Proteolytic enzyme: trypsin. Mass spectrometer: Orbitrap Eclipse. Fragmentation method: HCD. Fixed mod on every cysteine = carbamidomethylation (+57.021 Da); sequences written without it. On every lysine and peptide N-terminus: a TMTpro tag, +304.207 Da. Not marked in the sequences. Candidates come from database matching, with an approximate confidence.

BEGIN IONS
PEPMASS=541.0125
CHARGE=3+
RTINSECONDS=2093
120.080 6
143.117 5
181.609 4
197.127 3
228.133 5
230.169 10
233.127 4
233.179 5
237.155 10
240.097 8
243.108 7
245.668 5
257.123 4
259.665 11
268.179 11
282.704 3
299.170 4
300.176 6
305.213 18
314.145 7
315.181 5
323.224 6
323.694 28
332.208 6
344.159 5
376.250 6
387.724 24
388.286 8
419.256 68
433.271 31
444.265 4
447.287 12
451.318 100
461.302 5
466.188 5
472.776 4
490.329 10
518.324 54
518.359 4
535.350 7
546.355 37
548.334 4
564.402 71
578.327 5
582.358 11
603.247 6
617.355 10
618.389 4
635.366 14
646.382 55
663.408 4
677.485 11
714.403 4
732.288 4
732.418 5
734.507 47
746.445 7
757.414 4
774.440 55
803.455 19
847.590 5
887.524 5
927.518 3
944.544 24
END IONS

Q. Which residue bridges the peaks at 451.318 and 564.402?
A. Spacing 113.084 -> leucine or isoleucine (L/I), residue mass 113.084.

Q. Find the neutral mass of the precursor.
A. 1620.016 Da, obtained as 3 × (m/z − 1.00728).

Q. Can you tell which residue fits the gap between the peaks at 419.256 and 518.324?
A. A gap of 99.068 fits valine (V), residue mass 99.068.

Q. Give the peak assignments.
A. 451.318 y1, 564.402 y2, 282.704 y2^2, 677.485 y3, 734.507 y4, 847.590 y5, 419.256 b1, 518.324 b2, 646.382 b3, 774.440 b4, 887.524 b5, 944.544 b6, 757.414 b4-NH3, 927.518 b6-NH3, 490.329 a2, 618.389 a3, 746.445 a4, 228.133 int(VQ), 257.123 int(QQ), 299.170 int(QIG), 305.213 tag ion

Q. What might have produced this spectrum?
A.
1. NVQQIGILK (confidence 99%)

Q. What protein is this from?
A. DNA-directed RNA polymerase, mitochondrial (POLRMT, O00411), residues 614 to 622.